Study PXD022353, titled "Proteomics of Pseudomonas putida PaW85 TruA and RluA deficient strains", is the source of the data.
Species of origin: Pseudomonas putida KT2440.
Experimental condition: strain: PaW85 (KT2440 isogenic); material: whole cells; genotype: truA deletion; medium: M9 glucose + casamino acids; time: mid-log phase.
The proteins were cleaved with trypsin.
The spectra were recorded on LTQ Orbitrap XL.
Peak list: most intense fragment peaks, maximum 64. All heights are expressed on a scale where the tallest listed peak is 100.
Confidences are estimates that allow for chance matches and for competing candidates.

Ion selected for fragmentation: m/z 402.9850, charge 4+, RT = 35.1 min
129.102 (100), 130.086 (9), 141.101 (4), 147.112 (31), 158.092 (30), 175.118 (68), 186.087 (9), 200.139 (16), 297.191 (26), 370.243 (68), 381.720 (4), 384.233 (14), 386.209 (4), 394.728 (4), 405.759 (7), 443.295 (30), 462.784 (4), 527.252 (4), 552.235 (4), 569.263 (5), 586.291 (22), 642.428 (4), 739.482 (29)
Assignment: NLRDSVNAPAKPAKK
ID confidence: 0.99
Modified residues: none
Elemental formula: C69H121N23O21
Monoisotopic mass: 1607.9107 Da
Explained intensity: 82%
Cleavages seen: 8 of 14
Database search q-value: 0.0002
Protein: DNA-binding protein HU-alpha (hupA, Q88C70)
Protein positions: 83-97
Measured neutral mass: 1607.911 Da
Fragment assignments:
* 129.102 = y1-18
* 130.086 = y1-17
* 147.112 = y1
* 158.092 = int. NA-28
* 186.087 = int. NA
* 200.139 = a2
* 297.191 = int. PAK
* 370.243 = y7^2
* 384.233 = b3
* 405.759 = y8^2
* 443.295 = y4
* 462.784 = y9^2
* 569.263 = b5-17
* 586.291 = b5
* 642.428 = y6
* 739.482 = y7